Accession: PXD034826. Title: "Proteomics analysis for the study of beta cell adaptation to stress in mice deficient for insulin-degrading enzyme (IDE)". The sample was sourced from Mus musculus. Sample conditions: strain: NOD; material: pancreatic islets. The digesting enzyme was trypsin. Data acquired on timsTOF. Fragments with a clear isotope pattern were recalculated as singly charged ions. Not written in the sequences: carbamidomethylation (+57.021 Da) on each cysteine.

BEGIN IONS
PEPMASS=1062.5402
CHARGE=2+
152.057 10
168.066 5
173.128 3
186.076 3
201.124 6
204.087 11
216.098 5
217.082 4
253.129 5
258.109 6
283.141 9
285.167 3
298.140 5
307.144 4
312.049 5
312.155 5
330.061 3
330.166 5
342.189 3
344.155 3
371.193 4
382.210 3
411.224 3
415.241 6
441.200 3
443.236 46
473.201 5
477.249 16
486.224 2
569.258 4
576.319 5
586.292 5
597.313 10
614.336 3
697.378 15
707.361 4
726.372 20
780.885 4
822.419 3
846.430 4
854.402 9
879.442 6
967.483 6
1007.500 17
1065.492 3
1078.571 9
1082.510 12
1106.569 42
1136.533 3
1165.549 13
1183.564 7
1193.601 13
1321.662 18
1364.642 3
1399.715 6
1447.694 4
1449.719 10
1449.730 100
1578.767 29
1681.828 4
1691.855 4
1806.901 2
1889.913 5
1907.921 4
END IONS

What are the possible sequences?
RGAGTPGQPGQVSQQELDTVV (99%)

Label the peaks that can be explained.
283.141: PGQ internal
285.167: b(3)
312.155: LDT-H2O internal
330.166: LDT internal
342.189: b(4)
344.155: SQQ internal
371.193: QEL internal
382.210: PGQV internal
415.241: a(5)
443.236: b(5)
473.201: SQQE internal
597.313: b(7)
707.361: b(8)-H2O
780.885: b(16)-H2O(2+)
822.419: b(9)
846.430: b(17)(2+)
879.442: b(10)
1007.500: b(11)
1078.571: a(12)
1106.569: b(12)
1193.601: b(13)
1321.662: b(14)
1399.715: y(13)
1449.719: b(15)
1578.767: b(16)
1681.828: y(16)
1691.855: b(17)
1889.913: b(19)-H2O
1907.921: b(19)

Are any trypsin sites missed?
Yes; the enzyme missed 1, after R1.